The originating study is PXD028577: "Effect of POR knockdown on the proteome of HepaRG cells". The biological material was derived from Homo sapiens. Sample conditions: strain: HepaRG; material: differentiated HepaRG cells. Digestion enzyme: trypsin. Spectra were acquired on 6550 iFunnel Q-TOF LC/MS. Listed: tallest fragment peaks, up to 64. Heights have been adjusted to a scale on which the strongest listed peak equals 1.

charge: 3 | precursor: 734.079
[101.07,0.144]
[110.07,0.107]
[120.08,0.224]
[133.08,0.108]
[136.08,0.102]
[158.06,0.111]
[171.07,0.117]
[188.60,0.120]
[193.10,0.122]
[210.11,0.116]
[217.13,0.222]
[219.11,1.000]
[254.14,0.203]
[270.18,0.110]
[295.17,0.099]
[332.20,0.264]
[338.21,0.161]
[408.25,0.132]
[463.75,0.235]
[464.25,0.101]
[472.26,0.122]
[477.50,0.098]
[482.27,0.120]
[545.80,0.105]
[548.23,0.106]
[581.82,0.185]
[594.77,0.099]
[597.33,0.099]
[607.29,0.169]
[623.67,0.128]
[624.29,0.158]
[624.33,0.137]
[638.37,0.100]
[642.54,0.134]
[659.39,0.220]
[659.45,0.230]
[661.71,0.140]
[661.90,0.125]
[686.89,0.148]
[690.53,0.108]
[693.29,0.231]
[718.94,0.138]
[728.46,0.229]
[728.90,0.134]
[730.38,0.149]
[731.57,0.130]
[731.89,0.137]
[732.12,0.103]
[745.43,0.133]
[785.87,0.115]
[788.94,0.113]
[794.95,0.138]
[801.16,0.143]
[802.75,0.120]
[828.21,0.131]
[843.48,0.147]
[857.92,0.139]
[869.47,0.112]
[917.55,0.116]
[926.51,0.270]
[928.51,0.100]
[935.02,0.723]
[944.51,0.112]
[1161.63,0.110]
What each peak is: 295.17 -> y2+ +YL | 408.25 -> y3+ +I | 730.38 -> y6+ +GQH | 926.51 -> y8+ +PV | 463.75 -> y8++ | 661.90 -> y12++ | 935.02 -> y17++ | 219.11 -> b2+ +FA | 332.20 -> b3+ +L | 1161.63 -> b11+ | 101.07 -> Q immonium | 110.07 -> H immonium | 120.08 -> F immonium | 136.08 -> Y immonium
Proposed peptides:
* FALPSPQHILGLPVGQHIYL, 90%
Modified residues: none | Chemical formula: C106H162N26O25 | Bond coverage: 8 of 19 | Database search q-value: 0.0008 | Organism: Homo sapiens | Order not fixed by the main ion series: F1-A2, P4-H8, I9-G11, P13-V14, G15-H17, Y19-L20